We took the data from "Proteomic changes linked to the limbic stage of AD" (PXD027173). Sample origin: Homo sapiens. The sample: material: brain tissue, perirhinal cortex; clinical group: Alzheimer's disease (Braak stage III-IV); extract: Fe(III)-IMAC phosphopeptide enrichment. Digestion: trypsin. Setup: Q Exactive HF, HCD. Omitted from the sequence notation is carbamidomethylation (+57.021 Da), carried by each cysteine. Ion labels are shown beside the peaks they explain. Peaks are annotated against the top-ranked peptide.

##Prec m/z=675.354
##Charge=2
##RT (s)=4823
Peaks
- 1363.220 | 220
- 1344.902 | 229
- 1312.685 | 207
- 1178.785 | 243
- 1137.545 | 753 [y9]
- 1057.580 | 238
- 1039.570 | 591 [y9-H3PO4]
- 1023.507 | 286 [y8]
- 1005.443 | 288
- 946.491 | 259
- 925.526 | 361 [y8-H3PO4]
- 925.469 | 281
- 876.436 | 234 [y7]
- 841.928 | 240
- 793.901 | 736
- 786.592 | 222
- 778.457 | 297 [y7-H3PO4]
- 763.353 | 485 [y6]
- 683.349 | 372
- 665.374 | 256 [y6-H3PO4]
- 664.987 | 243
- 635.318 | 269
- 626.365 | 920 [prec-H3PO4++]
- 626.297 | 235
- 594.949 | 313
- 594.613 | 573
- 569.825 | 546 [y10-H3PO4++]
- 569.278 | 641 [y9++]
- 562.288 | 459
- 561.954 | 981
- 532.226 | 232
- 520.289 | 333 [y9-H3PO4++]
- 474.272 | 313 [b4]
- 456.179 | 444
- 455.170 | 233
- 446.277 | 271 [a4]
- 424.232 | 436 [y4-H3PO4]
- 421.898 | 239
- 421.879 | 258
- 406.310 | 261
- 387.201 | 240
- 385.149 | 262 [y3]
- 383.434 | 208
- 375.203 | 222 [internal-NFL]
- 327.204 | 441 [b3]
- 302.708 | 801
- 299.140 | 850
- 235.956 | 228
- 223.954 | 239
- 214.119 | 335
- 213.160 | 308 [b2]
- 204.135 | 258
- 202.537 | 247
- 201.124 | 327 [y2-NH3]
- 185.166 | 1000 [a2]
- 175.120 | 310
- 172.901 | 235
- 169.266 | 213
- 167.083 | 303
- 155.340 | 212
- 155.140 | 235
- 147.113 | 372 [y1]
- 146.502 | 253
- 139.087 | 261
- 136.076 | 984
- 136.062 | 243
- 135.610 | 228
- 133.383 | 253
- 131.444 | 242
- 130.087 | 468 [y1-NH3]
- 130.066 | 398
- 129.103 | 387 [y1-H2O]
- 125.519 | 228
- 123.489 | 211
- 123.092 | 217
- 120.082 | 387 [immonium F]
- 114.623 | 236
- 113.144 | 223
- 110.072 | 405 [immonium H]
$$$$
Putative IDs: {"IVNFLLQHS[+79.9663]AK": "very strong, 99%"}
Chemical formula: C59H97N16O18P
Explained intensity: 40%
Source protein: Ankyrin-3 (ANK3, Q12955)
Position in protein: 745-755